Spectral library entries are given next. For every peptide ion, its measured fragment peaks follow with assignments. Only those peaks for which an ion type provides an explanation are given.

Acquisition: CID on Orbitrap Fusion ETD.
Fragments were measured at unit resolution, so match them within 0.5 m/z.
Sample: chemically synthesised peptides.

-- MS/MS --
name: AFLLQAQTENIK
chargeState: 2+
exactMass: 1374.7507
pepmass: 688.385
• [219.0, 103] b2+
• [332.1, 524] b3+
• [374.2, 213] y3+
• [417.3, 115] a4+
• [445.2, 284] b4+
• [466.4, 83] y8++
• [503.3, 202] y4+
• [522.8, 153] y9++
• [573.3, 354] b5+
• [574.3, 96] b5+ isotope
• [579.3, 385] y10++
• [604.3, 430] y5+
• [627.4, 74] b6-NH3+
• [644.4, 391] b6+
• [645.3, 86] b6+ isotope
• [679.2, 999] precursor-H2O++
• [732.3, 471] y6+
• [733.4, 81] y6+ isotope
• [772.3, 268] b7+
• [803.4, 967] y7+
• [804.4, 193] y7+ isotope
• [873.4, 159] b8+
• [874.4, 89] b8+ isotope
• [913.5, 93] y8-H2O+
• [914.4, 159] y8-NH3+
• [931.4, 858] y8+
• [932.4, 198] y8+ isotope
• [1002.4, 235] b9+
• [1044.5, 436] y9+
• [1045.5, 85] y9+ isotope
• [1116.5, 131] b10+
• [1157.5, 128] y10+
• [1229.6, 340] b11+
• [1230.5, 75] b11+ isotope
Certainty: 0.99

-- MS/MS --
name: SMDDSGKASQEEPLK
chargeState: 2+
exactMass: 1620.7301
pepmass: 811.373
• [357.2, 494] y3+
• [358.1, 58] y3+ isotope
• [468.2, 307] y4-H2O+
• [486.3, 184] y4+
• [515.4, 53] y9++
• [536.1, 54] b5+
• [575.1, 58] b6-H2O+
• [587.4, 396] y11++
• [593.2, 88] b6+
• [615.3, 142] y5+
• [633.2, 56] b12++
• [644.8, 375] y12++
• [681.7, 73] b13++
• [702.3, 426] y13++
• [721.3, 136] b7+
• [726.4, 53] y6-NH3+
• [743.2, 107] y6+
• [774.3, 124] b8-H2O+
• [792.3, 261] b8+
• [802.4, 642] precursor-H2O++
• [830.4, 510] y7+
• [831.4, 97] y7+ isotope
• [879.3, 85] b9+
• [901.4, 999] y8+
• [902.4, 203] y8+ isotope
• [1007.3, 77] b10+
• [1029.5, 217] y9+
• [1030.5, 50] y9+ isotope
• [1086.5, 353] y10+
• [1087.5, 73] y10+ isotope
• [1118.5, 73] b11-H2O+
• [1136.4, 326] b11+
• [1137.4, 99] b11+ isotope
• [1173.6, 273] y11+
• [1174.6, 75] y11+ isotope
• [1247.5, 126] b12-H2O+
• [1265.4, 639] b12+
• [1266.5, 194] b12+ isotope
• [1288.6, 61] y12+
• [1403.7, 64] y13+
• [1475.6, 186] b14+
Certainty: 0.99

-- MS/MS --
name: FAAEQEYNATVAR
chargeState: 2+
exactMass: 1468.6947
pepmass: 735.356
• [429.2, 187] y4-NH3+
• [446.2, 161] y4+
• [517.2, 115] y5+
• [530.2, 159] b5-NH3+
• [631.3, 139] y6+
• [676.4, 119] b6+
• [726.2, 999] precursor-H2O++
• [794.4, 248] y7+
• [923.5, 197] y8+
• [1051.4, 234] y9+
• [1180.5, 87] y10+
Certainty: 0.99

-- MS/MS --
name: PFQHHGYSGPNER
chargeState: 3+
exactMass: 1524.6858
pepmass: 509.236
• [217.1, 127] a2+
• [258.3, 73] y4++
• [324.3, 105] b5++
• [352.7, 93] b6++
• [434.4, 353] b7++
• [440.1, 96] y8++
• [477.7, 236] b8++
• [482.2, 121] a4+
• [497.5, 437] b9-H2O++
• [503.3, 999] precursor-H2O+++
• [572.2, 166] y5+
• [573.2, 65] y5+ isotope
• [577.4, 134] y10++
• [641.5, 258] y11++
• [647.3, 62] b5+
• [659.3, 347] y6+
• [660.2, 103] y6+ isotope
• [676.4, 131] b12++
• [715.1, 556] y12++
• [822.3, 86] y7+
• [879.4, 189] y8+
• [880.3, 76] y8+ isotope
Certainty: 0.99